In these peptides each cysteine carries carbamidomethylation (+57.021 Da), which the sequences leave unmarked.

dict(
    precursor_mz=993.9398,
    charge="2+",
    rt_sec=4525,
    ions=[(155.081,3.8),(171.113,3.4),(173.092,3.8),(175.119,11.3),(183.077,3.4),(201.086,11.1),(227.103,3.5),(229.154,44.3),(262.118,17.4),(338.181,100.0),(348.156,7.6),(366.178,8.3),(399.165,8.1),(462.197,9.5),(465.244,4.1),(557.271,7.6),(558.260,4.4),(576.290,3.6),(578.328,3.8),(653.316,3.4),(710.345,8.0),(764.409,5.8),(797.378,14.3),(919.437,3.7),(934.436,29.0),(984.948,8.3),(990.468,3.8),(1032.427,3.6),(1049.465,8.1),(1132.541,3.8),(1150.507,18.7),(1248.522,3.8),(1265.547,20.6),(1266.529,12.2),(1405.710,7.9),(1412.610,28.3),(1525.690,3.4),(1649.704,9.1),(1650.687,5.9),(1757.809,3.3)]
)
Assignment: EAFNLFDTDHSGSIDYR
Reliability: 90%
Theoretical neutral mass: 1985.8755 Da
Mass error: -5.3 ppm
Backbone bonds with an ion: 12 of 16
Protein match: EF-hand domain-containing protein (PANT1444_LOCUS20961, A0A7S0I581)
Residues: 35-51
Organism: Phaeocystis antarctica
Measured neutral mass: 1985.865 Da
Order not shown by the fragments: E1-A2, G12-D15
Peak identities:
173.09,a2
175.12,y1
183.08,b2-H2O
201.09,b2
262.12,internal-FN
338.18,y2
348.16,b3
462.20,b4
557.27,b5-H2O
558.26,b5-NH3
710.35,y6
797.38,y7
934.44,y8
1032.43,y9-NH3
1049.47,y9
1150.51,y10
1265.55,y11
1412.61,y12
1525.69,y13
1649.70,b15

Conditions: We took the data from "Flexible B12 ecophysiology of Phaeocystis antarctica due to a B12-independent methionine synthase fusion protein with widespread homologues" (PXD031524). The specimen is from Phaeocystis antarctica. Digest: trypsin. Spectrometer: Q Exactive.